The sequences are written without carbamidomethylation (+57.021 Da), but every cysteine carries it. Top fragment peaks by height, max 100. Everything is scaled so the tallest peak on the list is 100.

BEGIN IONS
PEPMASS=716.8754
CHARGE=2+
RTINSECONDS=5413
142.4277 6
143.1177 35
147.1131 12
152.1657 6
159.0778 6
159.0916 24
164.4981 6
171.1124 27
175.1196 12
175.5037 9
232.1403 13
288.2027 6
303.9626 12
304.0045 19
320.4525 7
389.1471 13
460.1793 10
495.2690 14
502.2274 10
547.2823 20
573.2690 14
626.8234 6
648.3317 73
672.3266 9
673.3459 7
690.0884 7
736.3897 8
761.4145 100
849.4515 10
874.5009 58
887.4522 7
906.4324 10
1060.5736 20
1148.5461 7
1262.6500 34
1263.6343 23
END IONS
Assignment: AVSDWLITSVEGR
Confidence in the match: 0.99
Mods: none
Monoisotopic mass: 1431.7358 Da
Error: +0.3 ppm
Matched intensity: 68%
Bond coverage: 8 of 12
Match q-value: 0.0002
Protein match: BOS complex subunit NCLN (NCLN, A0AAA9TFI9)
Measured neutral mass: 1431.736 Da
Order not fixed by the main ion series: A1-V2, S3-D4, S9-E11
Identified fragments: 143.1177 (a2) | 159.0916 (imm. W) | 171.1124 (b2) | 175.1196 (y1) | 232.1403 (y2) | 389.1471 (internal-SDW) | 502.2274 (internal-SDWL) | 547.2823 (y5) | 648.3317 (y6) | 672.3266 (b6) | 761.4145 (y7) | 874.5009 (y8) | 1060.5736 (y9) | 1262.6500 (y11)

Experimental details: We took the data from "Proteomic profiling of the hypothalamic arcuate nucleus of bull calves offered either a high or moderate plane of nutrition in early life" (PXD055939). Source organism: Bos taurus. Protein digestion was performed with trypsin. Precursors were fragmented using HCD; instrument: Q Exactive HF.